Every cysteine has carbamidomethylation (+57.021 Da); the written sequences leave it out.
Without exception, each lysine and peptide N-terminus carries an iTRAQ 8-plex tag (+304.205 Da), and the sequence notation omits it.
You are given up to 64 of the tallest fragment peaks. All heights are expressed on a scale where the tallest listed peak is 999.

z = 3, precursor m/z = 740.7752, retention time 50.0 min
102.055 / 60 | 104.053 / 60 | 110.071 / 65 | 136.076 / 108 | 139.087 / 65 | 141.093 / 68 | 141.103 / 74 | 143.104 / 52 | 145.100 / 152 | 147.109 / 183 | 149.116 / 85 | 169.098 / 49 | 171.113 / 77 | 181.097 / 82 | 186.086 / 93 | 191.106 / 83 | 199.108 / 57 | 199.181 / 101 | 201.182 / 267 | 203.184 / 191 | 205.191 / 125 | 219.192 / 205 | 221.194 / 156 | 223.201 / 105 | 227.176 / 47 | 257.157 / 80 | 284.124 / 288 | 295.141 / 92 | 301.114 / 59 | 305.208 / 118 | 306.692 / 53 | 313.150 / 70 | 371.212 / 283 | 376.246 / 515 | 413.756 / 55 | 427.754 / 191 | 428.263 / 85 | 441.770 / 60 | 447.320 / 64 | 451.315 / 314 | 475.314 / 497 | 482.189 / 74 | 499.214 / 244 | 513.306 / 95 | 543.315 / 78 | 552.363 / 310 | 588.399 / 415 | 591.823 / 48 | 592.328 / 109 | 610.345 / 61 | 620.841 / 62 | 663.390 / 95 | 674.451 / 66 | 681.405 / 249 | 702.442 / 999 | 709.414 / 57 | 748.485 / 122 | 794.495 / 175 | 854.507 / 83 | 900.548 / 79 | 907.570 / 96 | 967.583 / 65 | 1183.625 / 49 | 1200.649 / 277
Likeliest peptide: AVLNPTNADILIETK
Estimated confidence: 99%
Close rivals: none
PTMs: only the fixed ones; Formula: C85[13C]14H170N24[15N]2O30; Calculated monoisotopic mass: 2219.2987 Da; Mass error: +2.3 ppm; Matched intensity: 55%; Cleavages seen: 11 of 14; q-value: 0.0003; Neutral mass: 2219.304 Da; Residues the ladder does not order: P5-T6, N7-D9
Peak labels:
702.44	b4
376.25	b1
475.31	b2
588.40	b3
451.32	y1
552.36	y2
1200.65	b9
681.41	y3
499.21	internal PTNAD
794.50	y4
199.18	internal IL-CO
907.57	y5
663.39	y3-H2O
186.09	internal NA
295.14	internal NPT-H2O
181.10	internal PT-H2O
900.55	b6
171.11	internal PT-CO
313.15	internal NPT
674.45	a4
447.32	a2
102.06	Imm-E
301.11	internal NAD
199.11	internal PT
1183.63	b9-NH3
227.18	internal IL

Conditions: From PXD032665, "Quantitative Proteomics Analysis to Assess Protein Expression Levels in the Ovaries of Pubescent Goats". Source organism: Capra hircus. Recorded for this sample: strain: Anhui white goat; material: ovary; itraq mix: prepubertal and pubertal ovaries. Peptides were produced with trypsin as the protease. Mass spectrometer: Q Exactive HF.